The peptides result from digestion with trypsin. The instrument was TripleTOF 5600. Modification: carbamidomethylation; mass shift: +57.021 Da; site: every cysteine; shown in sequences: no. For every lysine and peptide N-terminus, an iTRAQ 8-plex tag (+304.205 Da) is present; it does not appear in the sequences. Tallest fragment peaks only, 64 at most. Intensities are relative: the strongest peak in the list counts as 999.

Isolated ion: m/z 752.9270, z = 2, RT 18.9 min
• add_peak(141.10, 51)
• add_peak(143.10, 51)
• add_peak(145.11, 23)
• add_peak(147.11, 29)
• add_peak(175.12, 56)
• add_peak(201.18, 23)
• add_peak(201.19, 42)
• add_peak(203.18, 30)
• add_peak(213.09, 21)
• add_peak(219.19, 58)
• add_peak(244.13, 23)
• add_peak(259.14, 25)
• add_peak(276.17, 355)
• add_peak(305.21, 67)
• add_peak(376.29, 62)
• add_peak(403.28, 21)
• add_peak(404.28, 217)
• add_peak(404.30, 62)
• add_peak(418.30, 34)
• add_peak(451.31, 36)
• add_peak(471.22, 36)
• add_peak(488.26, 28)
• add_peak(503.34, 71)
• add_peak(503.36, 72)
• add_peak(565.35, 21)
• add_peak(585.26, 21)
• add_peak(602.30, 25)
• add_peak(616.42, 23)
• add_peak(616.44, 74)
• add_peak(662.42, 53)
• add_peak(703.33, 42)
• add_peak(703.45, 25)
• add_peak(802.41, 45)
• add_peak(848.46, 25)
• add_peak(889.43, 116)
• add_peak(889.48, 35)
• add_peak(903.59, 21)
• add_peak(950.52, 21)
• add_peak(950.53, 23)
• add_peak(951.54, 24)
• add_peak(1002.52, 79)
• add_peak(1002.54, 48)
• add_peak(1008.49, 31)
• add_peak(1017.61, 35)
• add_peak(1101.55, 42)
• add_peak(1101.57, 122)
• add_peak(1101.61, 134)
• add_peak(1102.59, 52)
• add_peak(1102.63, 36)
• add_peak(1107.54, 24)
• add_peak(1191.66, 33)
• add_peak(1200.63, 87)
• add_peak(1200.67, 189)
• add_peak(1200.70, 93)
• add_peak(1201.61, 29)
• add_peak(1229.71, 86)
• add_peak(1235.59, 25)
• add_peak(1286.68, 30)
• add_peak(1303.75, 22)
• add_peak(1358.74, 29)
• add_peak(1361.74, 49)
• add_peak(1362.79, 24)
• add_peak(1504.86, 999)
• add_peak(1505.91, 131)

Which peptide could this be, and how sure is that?
VVLSVTNPDTR (very strong, 99%)

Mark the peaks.
ion	m/z
y1	175.12
y2-NH3	259.14
y2	276.17
tag ion	305.21
a1	376.29
b1	404.28
y4-NH3	471.22
b2	503.34
y5-NH3	585.26
y5	602.30
b3	616.44
y6	703.33
b4	703.45
y7	802.41
y8	889.43
b6	903.59
y9	1002.52
b7	1017.61
y10	1101.57
b9	1229.71
parent	1504.86

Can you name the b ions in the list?
b1, b2, b3, b4, b6, b7 and b9.

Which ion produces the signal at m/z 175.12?
m/z 175.12 is y1: the last residue (R), charge 1+.

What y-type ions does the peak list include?
y1, y2, y5, y6, y7, y8, y9 and y10.